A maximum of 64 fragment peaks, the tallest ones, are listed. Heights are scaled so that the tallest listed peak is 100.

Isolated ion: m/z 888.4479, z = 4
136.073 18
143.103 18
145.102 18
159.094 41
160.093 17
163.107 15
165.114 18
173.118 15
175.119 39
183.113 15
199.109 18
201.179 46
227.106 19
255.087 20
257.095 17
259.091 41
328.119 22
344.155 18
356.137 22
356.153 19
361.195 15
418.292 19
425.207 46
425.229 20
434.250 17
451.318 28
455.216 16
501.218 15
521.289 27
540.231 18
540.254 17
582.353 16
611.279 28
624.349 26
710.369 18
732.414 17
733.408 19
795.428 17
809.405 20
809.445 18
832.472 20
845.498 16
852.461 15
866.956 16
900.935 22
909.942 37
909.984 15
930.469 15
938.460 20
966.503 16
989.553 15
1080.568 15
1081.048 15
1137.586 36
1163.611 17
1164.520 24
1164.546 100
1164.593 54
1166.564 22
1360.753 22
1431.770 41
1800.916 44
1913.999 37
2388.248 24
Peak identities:
- 1164.55: y10
- 425.21: y3
- 1800.92: b15-H2O
- 1431.77: b11
- 175.12: y1
- 1914.00: b16-H2O
- 1137.59: b19++
- 611.28: y5
- 521.29: b2
- 1360.75: b10
- 809.41: y7
- 938.46: y8
- 136.07: imm Y
- 540.23: y4
- 966.50: b16++
- 455.22: internal-PEEV
- 866.96: y15++
- 1080.57: b18++
Putative peptide: (itraq8)-TDSRPSIAN(deam)LAGENSIIDNLPEEVVAN(deam)SYR (confidence 70%) / (itraq8)-TDSRPSIANLAGEN(deam)SIIDNLPEEVVAN(deam)SYR (confidence 10%)
Precursor neutral mass: 3549.762 Da

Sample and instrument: Material from Arachis hypogaea was analysed. The digesting enzyme was trypsin. For these measurements the instrument was TripleTOF 5600.